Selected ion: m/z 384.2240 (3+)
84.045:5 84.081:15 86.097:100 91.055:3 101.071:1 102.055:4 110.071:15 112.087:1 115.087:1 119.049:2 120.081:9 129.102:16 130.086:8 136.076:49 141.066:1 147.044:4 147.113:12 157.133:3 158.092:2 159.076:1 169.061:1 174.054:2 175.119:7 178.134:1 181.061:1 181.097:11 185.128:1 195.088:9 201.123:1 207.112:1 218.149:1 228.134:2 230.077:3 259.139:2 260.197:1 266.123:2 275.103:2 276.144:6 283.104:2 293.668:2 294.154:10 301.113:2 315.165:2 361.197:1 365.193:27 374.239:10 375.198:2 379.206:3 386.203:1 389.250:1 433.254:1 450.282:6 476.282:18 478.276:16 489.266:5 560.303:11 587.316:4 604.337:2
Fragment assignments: {"y1": 147.113, "y2": 260.197, "y4": 374.239, "y5": 489.266, "y6": 560.303, "b2": 195.088, "b3": 294.154, "b4": 365.193, "b5": 478.276, "y1-H2O": 129.102, "y1-NH3": 130.086, "b3-H2O": 276.144, "a5": 450.282, "AI-CO internal": 157.133, "AI internal": 185.128, "GVA internal": 228.134, "DGG internal": 230.077, "ADGG internal": 301.113, "K-NH3 immonium": 84.081, "L/I immonium": 86.097, "H immonium": 110.071}
What it could be:
  HGVAIIADGGIK (near certain)
Modifications: none | Chemical formula: C51H87N15O15 | Theoretical neutral mass: 1149.6506 Da | Precursor mass error: -0.4 ppm | Backbone bonds with an ion: 9 of 11 | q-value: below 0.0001 | Protein: Inosine-5'-monophosphate dehydrogenase (guaB, A0A0B6AHX8) | Protein's organism: Priestia megaterium | Residues whose order the peaks leave open: H1-G2

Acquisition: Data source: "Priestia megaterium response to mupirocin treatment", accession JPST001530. The sample analysed here came from Priestia megaterium NBRC 15308 = ATCC 14581. Conditions of this sample: strain: NBRC 15308 (ATCC 14581). Digestion was done with trypsin. Tandem mass spectra were obtained on Q Exactive.